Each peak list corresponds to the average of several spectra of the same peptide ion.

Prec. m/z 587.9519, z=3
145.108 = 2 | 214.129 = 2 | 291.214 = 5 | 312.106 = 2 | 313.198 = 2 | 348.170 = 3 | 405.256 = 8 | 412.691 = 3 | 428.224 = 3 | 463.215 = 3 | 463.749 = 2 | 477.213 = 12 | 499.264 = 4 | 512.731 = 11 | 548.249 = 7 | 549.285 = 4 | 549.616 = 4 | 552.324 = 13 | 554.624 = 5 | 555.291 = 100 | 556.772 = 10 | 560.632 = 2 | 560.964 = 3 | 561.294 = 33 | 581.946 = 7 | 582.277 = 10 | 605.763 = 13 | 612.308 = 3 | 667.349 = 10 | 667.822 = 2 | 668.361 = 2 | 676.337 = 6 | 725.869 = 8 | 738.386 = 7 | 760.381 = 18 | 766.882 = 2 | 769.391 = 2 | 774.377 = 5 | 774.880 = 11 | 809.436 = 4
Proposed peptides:
#1 [iTRAQ4plex]-S[Phospho]VQREEAADFNK[iTRAQ4plex]	almost certain, 99%
Chemical formula: C66[13C]6H117N20[15N]2O27P
Monoisotopic mass: 1760.8338 Da
Matched intensity: 72%
Bond coverage: 11 of 11
Fragment assignments:
145.108 cleaved tag
291.214 y1
312.106 b1
313.198 b2-H3PO4
348.170 b4++
405.256 y2
412.691 b5++
428.224 b6-H3PO4++
477.213 b6++
499.264 b8-H3PO4++
512.731 b7++
548.249 b8++
552.324 y3
555.291 prec-H3PO4+++
556.772 b9-H3PO4++
581.946 prec-H2O+++
582.277 prec-NH3+++
605.763 b9++
612.308 y9++
667.349 y4
667.822 y10-NH3++
668.361 y4 isotope
676.337 y10++
725.869 y11++
738.386 y5

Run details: The sample comes from Plasmodium falciparum. Ions fragmented via HCD.